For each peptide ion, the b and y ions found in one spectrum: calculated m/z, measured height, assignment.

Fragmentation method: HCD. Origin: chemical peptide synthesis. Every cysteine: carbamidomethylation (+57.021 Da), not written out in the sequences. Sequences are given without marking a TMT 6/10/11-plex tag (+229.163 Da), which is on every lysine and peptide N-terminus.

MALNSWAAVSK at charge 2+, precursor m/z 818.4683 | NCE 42
* [361.211,88] [b1]
* [376.276,35] [y1]
* [432.248,100] [b2]
* [463.308,65] [y2]
* [545.332,39] [b3]
* [562.376,27] [y3]
* [633.413,31] [y4]
* [659.375,49] [b4]
* [704.450,27] [y5]
* [746.407,39] [b5]
* [890.530,9] [y6]
* [932.486,15] [b6]
* [977.562,7] [y7]
* [1003.523,22] [b7]
* [1074.560,16] [b8]
* [1091.605,5] [y8]
* [1173.629,3] [b9]
* [1204.689,3] [y9]
* [1260.661,1] [b10]
* [1275.726,4] [y10]

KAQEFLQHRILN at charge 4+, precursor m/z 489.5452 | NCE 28
* [133.061,20] [y1]
* [246.145,5] [y2]
* [326.698,11] [y5²⁺]
* [329.736,5] [b2²⁺]
* [390.727,2] [y6²⁺]
* [393.766,14] [b3²⁺]
* [447.269,2] [y7²⁺]
* [458.287,100] [b4²⁺]
* [480.950,5] [b8³⁺]
* [515.330,14] [y4]
* [520.804,5] [y8²⁺]
* [531.821,100] [b5²⁺]
* [532.984,43] [b9³⁺]
* [570.679,34] [b10³⁺]
* [588.363,48] [b6²⁺]
* [608.373,48] [b11³⁺]
* [652.389,61] [y5]
* [780.448,20] [y6]
* [893.532,5] [y7]

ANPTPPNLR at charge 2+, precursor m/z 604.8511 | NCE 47
* [175.119,63] [y1]
* [288.203,14] [y2]
* [298.679,8] [y5²⁺]
* [301.207,65] [b1]
* [402.246,2] [y3]
* [415.250,100] [b2]
* [499.299,10] [y4]
* [512.303,15] [b3]
* [596.352,42] [y5]
* [613.351,27] [b4]
* [697.399,3] [y6]
* [794.452,15] [y7]
* [908.495,5] [y8]
* [921.499,1] [b7]

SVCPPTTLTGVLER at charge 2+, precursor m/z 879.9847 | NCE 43
* [175.119,47] [y1]
* [304.162,5] [y2]
* [317.202,100] [b1]
* [416.271,40] [b2]
* [516.314,2] [y4]
* [573.336,7] [y5]
* [576.301,44] [b3]
* [673.354,2] [b4]
* [674.383,5] [y6]
* [787.467,3] [y7]
* [871.455,3] [b6]
* [888.515,3] [y8]
* [972.502,3] [b7]
* [989.563,3] [y9]
* [1086.615,6] [y10]
* [1183.668,7] [y11]
* [1343.699,2] [y12]